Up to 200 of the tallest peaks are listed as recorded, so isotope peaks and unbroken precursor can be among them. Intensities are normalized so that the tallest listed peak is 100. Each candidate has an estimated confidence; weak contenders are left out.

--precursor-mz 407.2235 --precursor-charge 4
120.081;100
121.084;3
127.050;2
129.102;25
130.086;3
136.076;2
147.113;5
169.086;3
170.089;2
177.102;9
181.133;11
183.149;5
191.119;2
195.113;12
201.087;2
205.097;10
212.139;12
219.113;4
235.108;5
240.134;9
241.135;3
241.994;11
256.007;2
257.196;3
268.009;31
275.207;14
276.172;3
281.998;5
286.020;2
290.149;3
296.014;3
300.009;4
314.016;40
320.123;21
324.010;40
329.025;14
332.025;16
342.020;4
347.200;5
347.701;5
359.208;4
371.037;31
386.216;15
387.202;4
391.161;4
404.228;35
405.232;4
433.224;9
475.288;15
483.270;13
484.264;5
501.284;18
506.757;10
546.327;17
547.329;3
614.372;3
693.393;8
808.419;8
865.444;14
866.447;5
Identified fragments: 147.113 y1 +K, 275.207 y2 +K, 475.288 y4 +AE, 546.327 y5 +A, 693.393 y6 +F, 347.200 y6++, 808.419 y7 +D, 865.444 y8 +G, 433.224 y8++, 506.757 y9++ +F, 276.172 b2 +KF, 404.228 b3 +Q, 501.284 b4 +P, 614.372 b5 +L, 129.102 y1-H2O, 130.086 y1-NH3, 257.196 y2-H2O, 386.216 b3-H2O, 387.202 b3-NH3, 483.270 b4-H2O, 484.264 b4-NH3, 177.102 internal FG-CO, 191.119 internal FA-CO, 201.087 internal AE, 205.097 internal FG, 219.113 internal FA, 290.149 internal FAA, 320.123 internal FGD, 391.161 internal GDFA, 120.081 immonium F, 121.084 immonium F 13C, 405.232 b3 13C, 547.329 y5 13C, 866.447 y8 13C
Peptide call: KFQPLFGDFAAEKK
Reliability: 0.99
Modifications: none | Explained intensity: 59% | Bond coverage: 11 of 13 | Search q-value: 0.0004 | Protein: Ribosome biogenesis regulatory protein homolog (RRS1, Q15050) | Taxon: Homo sapiens | Stretches of unproven order: K1-F2, A11-E12

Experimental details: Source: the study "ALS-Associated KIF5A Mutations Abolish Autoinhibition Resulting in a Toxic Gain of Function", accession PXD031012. The material is from Homo sapiens. The study asks how ALS-linked KIF5A mutations causing exon 27 skipping alter the motor protein's function and interactions. V5-tagged wild-type KIF5A or the ALS mutant lacking exon 27 was expressed in a neuroblastoma cell line, immunoprecipitated, and its interacting proteins were identified by LC-MS/MS. Sample conditions: strain: SK-N-AS; material: cell lysate; genotype: V5-KIF5A wild type; treatment: anti-V5 immunoprecipitation; time: 24 h after transfection; extract: V5 immunoprecipitate eluate; method: nanoLC C18, positive mode, DDA, Q Exactive. The digestion used trypsin.